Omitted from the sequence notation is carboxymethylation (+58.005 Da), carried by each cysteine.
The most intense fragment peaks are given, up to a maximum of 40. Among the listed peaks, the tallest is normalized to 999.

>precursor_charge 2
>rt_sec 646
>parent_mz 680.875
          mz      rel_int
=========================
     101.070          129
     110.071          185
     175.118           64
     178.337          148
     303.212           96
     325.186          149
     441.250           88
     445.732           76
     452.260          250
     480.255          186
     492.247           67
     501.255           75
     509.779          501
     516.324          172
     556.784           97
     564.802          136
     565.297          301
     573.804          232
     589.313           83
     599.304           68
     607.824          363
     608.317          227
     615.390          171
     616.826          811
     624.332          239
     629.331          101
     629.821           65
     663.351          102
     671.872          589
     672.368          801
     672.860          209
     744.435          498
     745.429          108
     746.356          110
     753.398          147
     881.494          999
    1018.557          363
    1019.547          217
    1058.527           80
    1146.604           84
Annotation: y2 = 303.212, y4 = 516.324, y5 = 615.390, y6 = 744.435, y7 = 881.494, y7++ = 441.250, y8 = 1018.557, y8++ = 509.779, y9 = 1146.604, y9++ = 573.804, y10++ = 624.332, b4 = 480.255, b6 = 746.356, b9 = 1058.527, b10++ = 607.824, y9-H2O++ = 564.802, y9-NH3++ = 565.297, b3-H2O = 325.186, b5-H2O = 599.304, a4 = 452.260, p-H2O++ = 671.872, p-NH3++ = 672.368, Q immonium = 101.070, H immonium = 110.071
Top candidate: LTQHHEVNVRK, very high
Chemical formula: C58H97N21O17
Matched intensity: 72%
Backbone bonds with an ion: 9 of 10
Species: Homo sapiens
Measured neutral mass: 1359.735 Da
Order not fixed by the main ion series: N8-V9

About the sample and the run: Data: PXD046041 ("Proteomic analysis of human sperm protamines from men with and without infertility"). Sample: Homo sapiens. Recorded for this sample: material: sperm; extract: acid-extracted protamines, gel bands of protamine 1 and 2. The protease used was trypsin. The spectra were recorded on Orbitrap Fusion Lumos.